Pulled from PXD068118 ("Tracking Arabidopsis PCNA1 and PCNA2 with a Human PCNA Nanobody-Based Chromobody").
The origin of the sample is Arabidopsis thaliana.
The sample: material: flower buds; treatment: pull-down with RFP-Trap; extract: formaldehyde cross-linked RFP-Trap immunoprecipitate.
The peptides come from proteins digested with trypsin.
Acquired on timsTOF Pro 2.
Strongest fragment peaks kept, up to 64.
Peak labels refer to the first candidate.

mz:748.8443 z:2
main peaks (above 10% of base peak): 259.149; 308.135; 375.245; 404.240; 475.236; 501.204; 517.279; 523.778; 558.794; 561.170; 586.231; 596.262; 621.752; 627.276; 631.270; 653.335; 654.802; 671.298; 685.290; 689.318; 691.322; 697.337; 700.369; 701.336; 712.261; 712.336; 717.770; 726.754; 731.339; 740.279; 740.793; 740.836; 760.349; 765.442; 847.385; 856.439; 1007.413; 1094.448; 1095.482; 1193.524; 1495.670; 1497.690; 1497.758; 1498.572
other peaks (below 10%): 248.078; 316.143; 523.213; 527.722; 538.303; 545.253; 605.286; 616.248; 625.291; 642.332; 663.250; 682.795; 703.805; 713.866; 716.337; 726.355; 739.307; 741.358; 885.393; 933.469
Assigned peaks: 517.279 [y5]; 689.318 [y7 +GN[+0.9840]]; 760.349 [y8 +A]; 847.385 [y9 +S]; 1007.413 [y10 +C[+57.0215]]; 1094.448 [y11 +S]; 1193.524 [y12 +V]; 671.298 [y7-H2O]
Candidate sequences:
1. GVFVSC[+57.0215]SAGN[+0.9840]SGPTR, 0.95
Mods: carbamidomethylation on C6 and deamidation on N10
Calculated mass: 1495.6725 Da
Share of listed intensity explained: 18%
Precursor neutral mass: 1495.674 Da
Residues the ladder does not order: G1-F3, G9-N10, S11-R15